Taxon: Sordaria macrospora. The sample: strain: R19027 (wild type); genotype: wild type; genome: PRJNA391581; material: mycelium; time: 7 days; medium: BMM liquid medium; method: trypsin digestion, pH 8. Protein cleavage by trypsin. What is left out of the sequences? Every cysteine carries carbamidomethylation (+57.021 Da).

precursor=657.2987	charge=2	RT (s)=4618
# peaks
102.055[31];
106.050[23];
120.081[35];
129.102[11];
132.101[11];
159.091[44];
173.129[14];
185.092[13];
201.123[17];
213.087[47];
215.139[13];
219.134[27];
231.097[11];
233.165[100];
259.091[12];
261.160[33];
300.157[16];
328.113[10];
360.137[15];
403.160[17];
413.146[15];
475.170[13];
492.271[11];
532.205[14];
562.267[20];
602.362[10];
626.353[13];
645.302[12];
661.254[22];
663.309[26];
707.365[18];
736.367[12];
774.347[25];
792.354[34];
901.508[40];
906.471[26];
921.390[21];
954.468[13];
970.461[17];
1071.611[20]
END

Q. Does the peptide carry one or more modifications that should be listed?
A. Negative.

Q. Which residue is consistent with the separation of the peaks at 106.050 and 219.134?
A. Spacing 113.084 -> leucine or isoleucine (L/I), residue mass 113.084.

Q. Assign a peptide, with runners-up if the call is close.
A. FIWDTEESSLS
Confidence in the match: 0.99

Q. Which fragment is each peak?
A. 102.06 (imm E) | 106.05 (y(1)+) | 120.08 (imm F) | 159.09 (imm W) | 201.12 (y(2)-H2O+) | 213.09 (int. TE-H2O) | 219.13 (y(2)+) | 231.10 (int. TE) | 233.17 (a(2)+) | 259.09 (int. EE) | 261.16 (b(2)+) | 360.14 (int. TEE) | 403.16 (int. WDT) | 475.17 (int. DTEE) | 532.21 (int. WDTE) | 562.27 (b(4)+) | 645.30 (b(5)-H2O+) | 663.31 (b(5)+) | 774.35 (b(6)-H2O+) | 792.35 (b(6)+) | 921.39 (b(7)+)

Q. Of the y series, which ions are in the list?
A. y1 and y2.

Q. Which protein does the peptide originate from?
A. AA1-like domain-containing protein (SMACR_04579, A0A8S9A4B2), residues 114 to 124.

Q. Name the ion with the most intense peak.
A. Peak m/z 233.165 -> a(2)+: the first 2 residues (FI), charge 1+, minus CO.

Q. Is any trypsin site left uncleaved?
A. None present.